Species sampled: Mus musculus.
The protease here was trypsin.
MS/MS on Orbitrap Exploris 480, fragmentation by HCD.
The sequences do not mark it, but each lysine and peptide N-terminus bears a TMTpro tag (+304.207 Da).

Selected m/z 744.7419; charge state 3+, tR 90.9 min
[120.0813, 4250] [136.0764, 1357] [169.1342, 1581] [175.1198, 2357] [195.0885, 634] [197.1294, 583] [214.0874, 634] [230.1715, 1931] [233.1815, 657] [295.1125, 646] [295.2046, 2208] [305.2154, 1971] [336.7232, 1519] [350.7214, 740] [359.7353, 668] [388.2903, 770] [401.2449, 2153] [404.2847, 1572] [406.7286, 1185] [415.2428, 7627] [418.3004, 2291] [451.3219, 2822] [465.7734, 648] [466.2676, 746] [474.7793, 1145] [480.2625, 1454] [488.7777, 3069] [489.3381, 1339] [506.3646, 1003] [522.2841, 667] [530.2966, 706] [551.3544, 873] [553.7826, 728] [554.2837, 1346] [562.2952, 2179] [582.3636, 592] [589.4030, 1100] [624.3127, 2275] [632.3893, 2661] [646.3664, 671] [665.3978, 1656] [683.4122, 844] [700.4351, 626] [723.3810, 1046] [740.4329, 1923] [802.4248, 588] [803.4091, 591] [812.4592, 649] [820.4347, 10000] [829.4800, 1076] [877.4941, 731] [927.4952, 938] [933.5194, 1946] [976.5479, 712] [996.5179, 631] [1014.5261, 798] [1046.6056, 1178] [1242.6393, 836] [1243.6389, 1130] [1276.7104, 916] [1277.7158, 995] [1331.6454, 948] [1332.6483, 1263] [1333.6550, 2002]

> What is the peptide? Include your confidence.
VFNFDSVELHGTMK
Conf.: high, 99%

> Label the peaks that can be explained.
imm F (120.08), y1+ (451.32), whole tag (305.22), y4+ (740.43), b3+ (665.40), b1+ (404.28), b8+ isotope (1243.64), b5+ (927.50), b2+ (551.35), y3+ (683.41), b8+ (1242.64), b6+ (1014.53), y5+ (877.49), b4+ (812.46), b6-H2O+ (996.52), y2+ (582.36)

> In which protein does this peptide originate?
WD repeat-containing protein 20 (Wdr20, Q3UWE6), residues 246 to 259.

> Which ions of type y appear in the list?
y1, y2, y3, y4 and y5.

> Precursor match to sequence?
Against the calculated m/z of 744.7375, the error is +6.0 ppm.

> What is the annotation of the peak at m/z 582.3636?
The ion observed at m/z 582.3636 is y2+. It represents the last 2 residues (MK), charge 1+.